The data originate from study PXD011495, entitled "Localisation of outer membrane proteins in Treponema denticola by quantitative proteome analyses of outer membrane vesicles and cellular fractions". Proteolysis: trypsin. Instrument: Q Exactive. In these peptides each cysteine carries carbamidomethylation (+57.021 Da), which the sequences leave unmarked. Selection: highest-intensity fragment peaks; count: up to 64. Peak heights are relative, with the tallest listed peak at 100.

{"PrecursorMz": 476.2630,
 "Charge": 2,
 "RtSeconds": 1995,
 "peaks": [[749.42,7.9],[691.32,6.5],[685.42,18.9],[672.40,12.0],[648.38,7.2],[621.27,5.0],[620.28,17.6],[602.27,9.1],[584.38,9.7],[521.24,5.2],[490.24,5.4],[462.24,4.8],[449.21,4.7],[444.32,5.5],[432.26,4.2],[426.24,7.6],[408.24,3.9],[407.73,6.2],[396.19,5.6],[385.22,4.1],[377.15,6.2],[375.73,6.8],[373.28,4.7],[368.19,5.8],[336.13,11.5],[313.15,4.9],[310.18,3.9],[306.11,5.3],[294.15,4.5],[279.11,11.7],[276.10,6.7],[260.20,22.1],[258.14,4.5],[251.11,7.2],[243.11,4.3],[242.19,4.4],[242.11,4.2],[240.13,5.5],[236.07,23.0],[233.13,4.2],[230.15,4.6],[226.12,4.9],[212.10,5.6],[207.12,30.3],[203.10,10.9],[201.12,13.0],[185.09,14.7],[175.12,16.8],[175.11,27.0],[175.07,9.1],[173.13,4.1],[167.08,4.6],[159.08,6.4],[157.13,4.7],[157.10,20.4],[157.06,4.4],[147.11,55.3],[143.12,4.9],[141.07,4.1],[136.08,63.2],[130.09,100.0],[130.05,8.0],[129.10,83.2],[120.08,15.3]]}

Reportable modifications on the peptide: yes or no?
Yes, it has oxidation on M5.

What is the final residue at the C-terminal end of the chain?
Lysine, K.

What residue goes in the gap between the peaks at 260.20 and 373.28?
Gap 113.08: leucine or isoleucine (L/I), residue mass 113.08.

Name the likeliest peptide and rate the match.
TTTGM[Oxidation]ALLK
Estimated confidence: 99%

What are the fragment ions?
129.10 y1-H2O
130.09 y1-NH3
147.11 y1
175.11 a2
185.09 b2-H2O
203.10 b2
242.19 y2-H2O
260.20 y2
276.10 int GM[Oxidation]A
306.11 int TGM[Oxidation]
373.28 y3
377.15 int TGM[Oxidation]A
444.32 y4
584.38 y6-CH4SO
648.38 y6
685.42 y7-CH4SO
749.42 y7

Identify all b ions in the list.
b2.

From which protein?
Oligopeptide/dipeptide ABC transporter, ATP-binding protein (TDE_1075, Q73NS7), residues 51 to 59.